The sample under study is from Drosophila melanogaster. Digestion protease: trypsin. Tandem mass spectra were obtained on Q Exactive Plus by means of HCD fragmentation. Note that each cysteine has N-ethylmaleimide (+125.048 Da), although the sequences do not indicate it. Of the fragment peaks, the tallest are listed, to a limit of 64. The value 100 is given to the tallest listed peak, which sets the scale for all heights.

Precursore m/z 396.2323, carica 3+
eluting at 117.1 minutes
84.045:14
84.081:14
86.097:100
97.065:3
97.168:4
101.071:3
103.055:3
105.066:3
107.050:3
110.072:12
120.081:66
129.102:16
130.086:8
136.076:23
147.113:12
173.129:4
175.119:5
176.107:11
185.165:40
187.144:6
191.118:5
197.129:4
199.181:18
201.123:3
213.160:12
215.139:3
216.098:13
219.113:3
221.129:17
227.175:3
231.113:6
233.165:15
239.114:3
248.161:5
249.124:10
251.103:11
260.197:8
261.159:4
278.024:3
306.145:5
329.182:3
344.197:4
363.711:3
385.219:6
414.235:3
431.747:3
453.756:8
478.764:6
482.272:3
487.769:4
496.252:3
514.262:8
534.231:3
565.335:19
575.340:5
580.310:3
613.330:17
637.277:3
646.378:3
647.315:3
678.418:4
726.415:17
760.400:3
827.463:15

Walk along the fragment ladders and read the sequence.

Neutral precursor mass: 1185.675 Da, from m/z 396.2323 at charge 3+.

The y series is read from the C-terminus and starts from water plus a proton (19.018):
y1 147.113: +128.095 = K
y2 248.161: +101.048 = T
y3 385.219: +137.058 = H
y4 514.262: +129.043 = E
y5 613.330: +99.068 = V
y6 726.415: +113.085 = L/I
y7 827.463: +101.048 = T
What is left from the last y ion to MH+: 359.22 = a gap, left open

Together the steps give (359.22 Da)TLVEHTK, with each open stretch written as its mass. Each L may be isoleucine.

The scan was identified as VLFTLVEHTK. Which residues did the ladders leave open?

Gap 359.22 -> VLF (359.221)
The peptide's calculated mass is 1185.676 Da.

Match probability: 0.99
Ion assignments: y1 = 147.113 | y2 = 248.161 | y3 = 385.219 | y4 = 514.262 | y5 = 613.330 | y6 = 726.415 | y6++ = 363.711 | y7 = 827.463 | y7++ = 414.235 | y8++ = 487.769 | b2 = 213.160 | y1-H2O = 129.102 | y1-NH3 = 130.086 | y4-H2O = 496.252 | y4-NH3++ = 249.124 | y8-H2O++ = 478.764 | a2 = 185.165 | internal-TL-CO = 187.144 | internal-TL-H2O = 197.129 | internal-TL = 215.139 | internal-LF-CO = 233.165 | internal-HT = 239.114 | internal-LF = 261.159 | E-H2O immonium = 84.045 | K-NH3 immonium = 84.081 | L/I immonium = 86.097 | H immonium = 110.072 | F immonium = 120.081